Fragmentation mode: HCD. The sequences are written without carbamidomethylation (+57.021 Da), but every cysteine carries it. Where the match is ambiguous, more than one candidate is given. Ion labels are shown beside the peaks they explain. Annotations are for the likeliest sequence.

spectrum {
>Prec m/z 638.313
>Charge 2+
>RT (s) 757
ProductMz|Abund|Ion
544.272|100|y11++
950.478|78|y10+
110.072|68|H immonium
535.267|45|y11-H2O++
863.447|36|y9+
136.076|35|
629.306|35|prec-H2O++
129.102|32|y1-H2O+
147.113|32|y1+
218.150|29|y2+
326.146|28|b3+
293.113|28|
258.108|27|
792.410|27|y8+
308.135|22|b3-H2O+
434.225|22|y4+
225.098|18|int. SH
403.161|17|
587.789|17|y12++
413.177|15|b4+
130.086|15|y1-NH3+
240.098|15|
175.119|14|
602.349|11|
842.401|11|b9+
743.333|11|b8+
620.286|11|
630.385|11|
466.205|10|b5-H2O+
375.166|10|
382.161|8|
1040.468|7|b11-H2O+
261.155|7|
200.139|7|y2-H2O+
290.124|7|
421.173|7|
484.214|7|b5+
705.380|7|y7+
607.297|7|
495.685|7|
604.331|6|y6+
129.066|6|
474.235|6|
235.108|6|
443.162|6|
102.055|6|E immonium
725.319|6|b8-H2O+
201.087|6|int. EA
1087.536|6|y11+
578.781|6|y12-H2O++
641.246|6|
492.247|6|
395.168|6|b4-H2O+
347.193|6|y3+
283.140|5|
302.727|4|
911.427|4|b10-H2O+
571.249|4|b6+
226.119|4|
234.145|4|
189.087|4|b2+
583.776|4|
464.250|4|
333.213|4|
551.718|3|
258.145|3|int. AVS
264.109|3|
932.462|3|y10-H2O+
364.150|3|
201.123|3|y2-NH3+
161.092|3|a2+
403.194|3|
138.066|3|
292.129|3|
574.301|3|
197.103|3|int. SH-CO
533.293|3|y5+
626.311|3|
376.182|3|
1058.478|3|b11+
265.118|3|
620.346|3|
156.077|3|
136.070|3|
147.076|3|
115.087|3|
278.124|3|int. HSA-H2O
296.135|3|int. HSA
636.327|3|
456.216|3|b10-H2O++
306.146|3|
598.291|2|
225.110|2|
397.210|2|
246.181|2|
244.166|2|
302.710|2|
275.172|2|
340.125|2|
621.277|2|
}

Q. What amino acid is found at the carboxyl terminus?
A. K, lysine.

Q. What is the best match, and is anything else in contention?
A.
1) TSHSASTAVSEAK [high, 99%]

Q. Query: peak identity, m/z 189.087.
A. Ion: b2+. m/z: 189.087. Corresponds to the first 2 residues (TS), charge 1+.